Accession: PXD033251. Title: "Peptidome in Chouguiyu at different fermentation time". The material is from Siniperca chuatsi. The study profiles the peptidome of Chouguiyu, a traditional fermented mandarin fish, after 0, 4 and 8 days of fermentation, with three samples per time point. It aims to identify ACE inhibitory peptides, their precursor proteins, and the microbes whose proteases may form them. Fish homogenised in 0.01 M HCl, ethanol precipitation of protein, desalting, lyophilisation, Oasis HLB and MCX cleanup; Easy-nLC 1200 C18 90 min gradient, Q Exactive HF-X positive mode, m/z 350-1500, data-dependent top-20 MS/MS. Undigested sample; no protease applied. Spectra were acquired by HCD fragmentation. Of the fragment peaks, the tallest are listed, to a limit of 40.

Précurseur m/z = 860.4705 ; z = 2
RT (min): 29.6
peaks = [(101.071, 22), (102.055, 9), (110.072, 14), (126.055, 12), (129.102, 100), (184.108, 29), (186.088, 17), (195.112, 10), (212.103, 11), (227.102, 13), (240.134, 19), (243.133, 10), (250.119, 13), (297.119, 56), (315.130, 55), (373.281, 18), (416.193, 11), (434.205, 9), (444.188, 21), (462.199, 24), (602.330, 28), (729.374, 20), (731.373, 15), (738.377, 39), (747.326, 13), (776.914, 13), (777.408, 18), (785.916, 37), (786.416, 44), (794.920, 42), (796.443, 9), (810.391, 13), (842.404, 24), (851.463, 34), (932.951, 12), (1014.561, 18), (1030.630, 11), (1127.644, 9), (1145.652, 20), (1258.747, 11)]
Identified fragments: imm Q (101.071); a1 (102.055); internal-GQ (186.088); b3-H2O (297.119); b3 (315.130); y3 (373.281); a4 (434.205); b4-H2O (444.188); b4 (462.199); b13-H2O²⁺ (729.374); b13²⁺ (738.377); b14-H2O²⁺ (785.916); b14-H2O²⁺ iso1 (786.416); b14²⁺ (794.920); parent-H2O²⁺ (851.463); y9 (1030.630); y10-H2O (1127.644); y10 (1145.652); y11 (1258.747)
Sequence: EGQFIDNKKASEKLL, 0.99
Mods: none; Molecular formula: C76H126N20O25; Calculated mass: 1718.9203 Da; Precursor error: +3.6 ppm; Explained intensity: 55%; Cleavages seen: 7 of 14; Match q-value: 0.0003; Residues the ladder does not order: E1-Q3, N7-E12